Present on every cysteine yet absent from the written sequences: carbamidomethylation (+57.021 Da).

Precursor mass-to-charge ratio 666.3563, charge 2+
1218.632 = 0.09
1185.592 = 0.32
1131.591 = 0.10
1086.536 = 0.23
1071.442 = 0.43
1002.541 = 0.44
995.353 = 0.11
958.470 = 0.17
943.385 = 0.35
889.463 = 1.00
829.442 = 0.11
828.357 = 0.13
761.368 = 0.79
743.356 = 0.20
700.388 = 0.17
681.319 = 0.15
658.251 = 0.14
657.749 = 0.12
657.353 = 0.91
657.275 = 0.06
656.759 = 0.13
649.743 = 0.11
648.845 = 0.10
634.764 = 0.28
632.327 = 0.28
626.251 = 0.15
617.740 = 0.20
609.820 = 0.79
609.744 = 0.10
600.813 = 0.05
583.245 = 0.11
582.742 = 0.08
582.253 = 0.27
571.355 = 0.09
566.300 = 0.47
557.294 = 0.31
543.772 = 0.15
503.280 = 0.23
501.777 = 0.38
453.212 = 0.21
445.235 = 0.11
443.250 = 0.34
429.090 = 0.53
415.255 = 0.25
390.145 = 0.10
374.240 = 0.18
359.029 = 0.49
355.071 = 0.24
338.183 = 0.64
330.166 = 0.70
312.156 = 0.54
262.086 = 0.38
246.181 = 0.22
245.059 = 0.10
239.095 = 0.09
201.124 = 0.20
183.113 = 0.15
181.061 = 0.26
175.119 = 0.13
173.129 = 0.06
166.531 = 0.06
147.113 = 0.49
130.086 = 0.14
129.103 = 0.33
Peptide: LSEIKEEEQVK
Assignment confidence: near certain
Modifications: none
Chemical formula: C57H98N14O22
Error: +0.0 ppm
Backbone bonds with an ion: 10 of 10
Protein match: Leucine-rich repeat flightless-interacting protein 1 (LRRFIP1, Q32MZ4)
Neutral mass: 1330.698 Da
Stretches of unproven order: none
Peak labels: 889.463 [y7] | 657.353 [p-H2O^2] | 609.820 [y10^2] | 761.368 [y6] | 330.166 [b3] | 312.156 [b3-H2O] | 147.113 [y1] | 566.300 [y9^2] | 1002.541 [y8] | 501.777 [y8^2] | 443.250 [b4] | 129.103 [y1-H2O] | 1185.592 [b10] | 557.294 [y9-H2O^2] | 632.327 [y5] | 415.255 [a4] | 503.280 [y4] | 1086.536 [b9] | 246.181 [y2] | 743.356 [y6-H2O] | 201.124 [b2] | 374.240 [y3] | 700.388 [b6] | 958.470 [b8] | 183.113 [b2-H2O] | 543.772 [b9^2] | 130.086 [y1-NH3] | 829.442 [b7] | 445.235 [y7^2] | 1131.591 [y9] | 1218.632 [y10] | 173.129 [a2] | 600.813 [y10-H2O^2]

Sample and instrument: Species sampled: Homo sapiens. Fragmentation was carried out by HCD.